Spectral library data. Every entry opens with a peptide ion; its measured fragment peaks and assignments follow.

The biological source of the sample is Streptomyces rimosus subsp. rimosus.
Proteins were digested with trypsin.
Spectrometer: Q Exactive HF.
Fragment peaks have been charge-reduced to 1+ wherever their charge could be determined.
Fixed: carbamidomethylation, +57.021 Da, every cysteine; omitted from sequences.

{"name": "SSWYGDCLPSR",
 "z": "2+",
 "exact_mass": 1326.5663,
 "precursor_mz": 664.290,
 "data": {"101.072": 36,"102.056": 53,"110.072": 125,"120.081": 235,"129.066": 54,"129.103": 72,"130.065": 84,"131.082": 30,"132.081": 34,"136.076": [166, "immonium Y"],"145.098": 35,"147.077": [51, "a2"],"147.113": 42,"155.082": 30,"159.078": 73,"159.092": [1000, "immonium W"],"170.060": 34,"173.093": 34,"173.129": 301,"175.072": [44, "b2"],"175.119": [133, "y1"],"185.165": 87,"187.087": 107,"201.124": 85,"204.135": 44,"213.160": 51,"214.119": 42,"219.150": 53,"246.125": 29,"247.146": 33,"258.144": 32,"274.124": [43, "internal CL"],"302.151": 95,"305.129": 57,"320.162": 28,"322.156": 126,"330.129": 51,"341.193": [62, "y3-H2O"],"342.176": [88, "y3-NH3"],"343.141": [262, "b3-H2O"],"359.205": [263, "y3"],"361.151": [85, "b3"],"430.231": 45,"472.292": [65, "y4"],"486.294": 118,"632.320": [300, "y5"],"657.836": 29,"747.347": [117, "y6"],"786.396": 51,"804.368": [888, "y7"],"927.457": 69,"949.414": [29, "y8-H2O"],"958.454": 28,"967.432": [666, "y8"],"1115.555": 28,"1153.511": [71, "y9"],"1184.594": 38,"1185.616": 40,"1308.650": 35,"1327.714": 164,"1477.740": 64,"1564.763": 73,"1661.819": 55,"1718.837": 90}}
Confidence: 99%